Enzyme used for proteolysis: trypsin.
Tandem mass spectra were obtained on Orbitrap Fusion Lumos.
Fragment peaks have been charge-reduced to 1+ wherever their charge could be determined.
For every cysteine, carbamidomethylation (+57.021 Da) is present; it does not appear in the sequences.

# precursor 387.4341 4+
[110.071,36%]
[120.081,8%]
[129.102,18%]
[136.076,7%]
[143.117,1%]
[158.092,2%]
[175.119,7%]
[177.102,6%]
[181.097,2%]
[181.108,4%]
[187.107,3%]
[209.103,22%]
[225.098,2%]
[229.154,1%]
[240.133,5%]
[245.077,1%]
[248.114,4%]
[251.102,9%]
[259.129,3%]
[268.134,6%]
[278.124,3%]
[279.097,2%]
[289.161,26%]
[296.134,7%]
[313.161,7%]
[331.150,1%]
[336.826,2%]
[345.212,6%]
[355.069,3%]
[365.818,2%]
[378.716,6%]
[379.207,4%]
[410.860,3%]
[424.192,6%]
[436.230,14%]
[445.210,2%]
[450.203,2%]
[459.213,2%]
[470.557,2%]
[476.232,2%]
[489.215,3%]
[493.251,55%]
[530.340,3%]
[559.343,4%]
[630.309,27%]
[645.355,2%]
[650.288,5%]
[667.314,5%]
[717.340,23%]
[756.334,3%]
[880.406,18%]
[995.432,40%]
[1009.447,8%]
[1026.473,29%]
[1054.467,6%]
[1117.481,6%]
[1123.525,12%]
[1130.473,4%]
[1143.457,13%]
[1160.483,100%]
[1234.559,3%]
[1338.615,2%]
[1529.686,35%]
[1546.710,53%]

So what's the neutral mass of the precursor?
Applying (m/z − 1.00728) × 4 yields 1545.707 Da.

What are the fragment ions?
175.119 [y1 +R]; 289.161 [y3 +GG]; 436.230 [y4 +F]; 493.251 [y5 +G]; 630.309 [y6 +H]; 717.340 [y7 +S]; 880.406 [y8 +Y]; 995.432 [y9 +D]; 1123.525 [y10 +K]; 1338.615 [y12 +SQ]; 470.557 [y13³⁺ +A]; 209.103 [b2 +HA]; 296.134 [b3 +S]; 424.192 [b4 +Q]; 667.314 [b6 +KD]; 459.213 [b8²⁺ +YS]; 1054.467 [b9 +H]; 158.092 [y1-NH3]; 489.215 [y9-H2O²⁺]; 1234.559 [y11-NH3]; 278.124 [b3-H2O]; 268.134 [b5-NH3²⁺]; 650.288 [b6-NH3]; 450.203 [b8-H2O²⁺]; 181.108 [a2]; 1026.473 [a9]; 1546.710 [p]; 225.098 [int SH]; 251.102 [int YS]; 279.097 [int DY]; 110.071 [imm(H)]; 120.081 [imm(F)]; 136.076 [imm(Y)]

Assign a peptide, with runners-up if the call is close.
HASQKDYSHGFGGR
Certainty: 99%